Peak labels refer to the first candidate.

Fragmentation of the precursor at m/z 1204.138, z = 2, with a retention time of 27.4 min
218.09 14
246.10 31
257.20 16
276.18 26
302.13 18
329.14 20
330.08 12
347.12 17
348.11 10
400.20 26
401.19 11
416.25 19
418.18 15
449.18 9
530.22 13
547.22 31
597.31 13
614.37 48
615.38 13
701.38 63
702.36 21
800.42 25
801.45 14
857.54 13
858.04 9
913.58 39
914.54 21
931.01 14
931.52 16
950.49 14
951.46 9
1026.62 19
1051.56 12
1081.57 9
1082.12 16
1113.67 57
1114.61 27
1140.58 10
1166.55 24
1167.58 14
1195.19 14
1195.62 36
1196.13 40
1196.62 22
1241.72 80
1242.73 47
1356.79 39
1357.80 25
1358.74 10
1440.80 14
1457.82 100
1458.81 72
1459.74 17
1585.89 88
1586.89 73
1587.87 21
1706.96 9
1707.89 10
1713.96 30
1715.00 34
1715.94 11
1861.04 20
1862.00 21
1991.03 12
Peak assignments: 416.25 = y4 | 614.37 = y6 | 701.38 = y7 | 800.42 = y8 | 913.58 = y9 | 1026.62 = y10 | 1113.67 = y11 | 1241.72 = y12 | 1356.79 = y13 | 1457.82 = y14 | 1585.89 = y15 | 1713.96 = y16 | 857.54 = y16^2 | 1861.04 = y17 | 931.52 = y17^2 | 1081.57 = y20^2 | 246.10 = b2 | 347.12 = b3 | 418.18 = b4 | 547.22 = b5 | 950.49 = b8 | 1051.56 = b9 | 1166.55 = b10 | 1706.96 = b15 | 597.31 = y6-NH3 | 1440.80 = y14-NH3 | 329.14 = b3-H2O | 400.20 = b4-H2O | 530.22 = b5-NH3 | 218.09 = a2 | 1195.62 = p-H2O^2 | 615.38 = y6 isotope | 702.36 = y7 isotope | 801.45 = y8 isotope | 914.54 = y9 isotope | 951.46 = b8 isotope | 1114.61 = y11 isotope | 1167.58 = b10 isotope | 1242.73 = y12 isotope | 1357.80 = y13 isotope | 1458.81 = y14 isotope | 1586.89 = y15 isotope | 1707.89 = b15 isotope | 1715.00 = y16 isotope | 1862.00 = y17 isotope
Candidates:
#1 NMTAEFKKTDKSILVSPTGPSR | near certain
Mods: none
Observed mass: 2406.261 Da
Order not shown by the fragments: N1-M2, P17-T18, G19-R22

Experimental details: The biological material was derived from Homo sapiens. Proteins were cut into peptides with trypsin. Instrument used: LTQ Orbitrap. Fragmentation used: HCD. Expect fragment mass errors of up to 0.5 m/z.